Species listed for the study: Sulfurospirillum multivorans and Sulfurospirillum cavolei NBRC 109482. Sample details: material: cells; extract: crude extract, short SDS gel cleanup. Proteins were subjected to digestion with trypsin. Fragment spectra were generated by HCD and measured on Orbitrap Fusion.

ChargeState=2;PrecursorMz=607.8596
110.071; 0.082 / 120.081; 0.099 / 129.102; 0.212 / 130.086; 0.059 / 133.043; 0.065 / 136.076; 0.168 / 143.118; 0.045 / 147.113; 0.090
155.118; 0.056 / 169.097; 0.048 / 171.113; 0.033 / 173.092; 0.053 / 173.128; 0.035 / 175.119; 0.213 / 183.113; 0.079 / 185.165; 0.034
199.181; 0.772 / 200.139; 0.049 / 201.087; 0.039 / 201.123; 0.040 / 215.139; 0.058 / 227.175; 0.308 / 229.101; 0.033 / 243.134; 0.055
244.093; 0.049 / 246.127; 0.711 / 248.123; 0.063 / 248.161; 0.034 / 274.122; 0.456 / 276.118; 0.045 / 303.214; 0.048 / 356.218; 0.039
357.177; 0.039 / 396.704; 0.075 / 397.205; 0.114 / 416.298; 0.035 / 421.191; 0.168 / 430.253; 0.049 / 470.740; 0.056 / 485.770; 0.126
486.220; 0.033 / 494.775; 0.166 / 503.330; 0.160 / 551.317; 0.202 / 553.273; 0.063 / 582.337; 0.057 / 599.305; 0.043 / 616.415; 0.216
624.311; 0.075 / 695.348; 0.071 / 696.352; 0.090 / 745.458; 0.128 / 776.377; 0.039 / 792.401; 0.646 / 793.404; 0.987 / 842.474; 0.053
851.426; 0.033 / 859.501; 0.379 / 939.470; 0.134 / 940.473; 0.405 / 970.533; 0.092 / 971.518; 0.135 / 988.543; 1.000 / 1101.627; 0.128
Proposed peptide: IIENELSLKR [almost certain]
Molecular formula: C53H95N15O17
Monoisotopic mass: 1213.7030 Da
Error: +1.3 ppm
Explained intensity: 46%
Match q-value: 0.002
From protein: Fumarate reductase flavoprotein subunit (frdA, A0AA86AJI6)
Protein positions: 607-616
Taxon: Sulfurospirillum multivorans
Cleavage: one end was not made by the enzyme
Residues the ladder does not order: none
Fragment annotation: {"175.12": "y1", "303.21": "y2", "416.30": "y3", "503.33": "y4", "616.42": "y5", "745.46": "y6", "859.50": "y7", "430.25": "y7++", "988.54": "y8", "494.78": "y8++", "1101.63": "y9", "551.32": "y9++", "227.18": "b2", "356.22": "b3", "599.31": "b5", "842.47": "y7-NH3", "970.53": "y8-H2O", "971.52": "y8-NH3", "485.77": "y8-H2O++", "199.18": "a2", "173.13": "LS-CO internal", "183.11": "LS-H2O internal", "201.12": "LS internal", "215.14": "IE-CO internal", "243.13": "IE internal", "244.09": "EN internal", "357.18": "IEN internal", "486.22": "IENE internal"}